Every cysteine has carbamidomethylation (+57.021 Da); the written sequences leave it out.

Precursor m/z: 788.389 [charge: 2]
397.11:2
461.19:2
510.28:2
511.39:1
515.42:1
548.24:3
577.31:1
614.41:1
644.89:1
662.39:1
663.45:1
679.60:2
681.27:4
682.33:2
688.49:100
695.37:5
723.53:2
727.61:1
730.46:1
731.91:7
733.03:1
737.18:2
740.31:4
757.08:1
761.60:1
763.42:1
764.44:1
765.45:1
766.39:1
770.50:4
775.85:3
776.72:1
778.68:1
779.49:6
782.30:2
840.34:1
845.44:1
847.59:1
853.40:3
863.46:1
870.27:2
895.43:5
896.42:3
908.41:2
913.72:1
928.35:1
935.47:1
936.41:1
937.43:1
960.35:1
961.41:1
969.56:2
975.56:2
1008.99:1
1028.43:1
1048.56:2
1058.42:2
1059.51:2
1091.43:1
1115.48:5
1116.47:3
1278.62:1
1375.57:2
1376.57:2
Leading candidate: ISPYGYLSFSGGEAK, almost certain
Mods: none | Molecular formula: C73H106N16O23 | Calculated mass: 1574.7617 Da | Intensity explained: 64% | Bonds covered: 6 of 14 | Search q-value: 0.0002 | Neutral mass: 1574.763 Da | Residues whose order the peaks leave open: P3-G5, L7-S8, S10-K15
Fragment ions:
548.24,y6+
681.27,b6+
682.33,b6+ isotope
688.49,y13++
695.37,y7+
731.91,y14++
779.49,precursor-H2O++
853.40,a8+
895.43,y9+
896.42,y9+ isotope
1058.42,y10+
1059.51,y10+ isotope
1375.57,y13+
1376.57,y13+ isotope

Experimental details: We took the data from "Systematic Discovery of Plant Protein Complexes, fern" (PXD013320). The specimen is from Ceratopteris richardii. Recorded for this sample: run type: fraction series; material: frond extract; extract: native extract, size exclusion chromatography. Digestion enzyme: trypsin. Instrument = Orbitrap Fusion. Fragment tolerance: 0.5 m/z.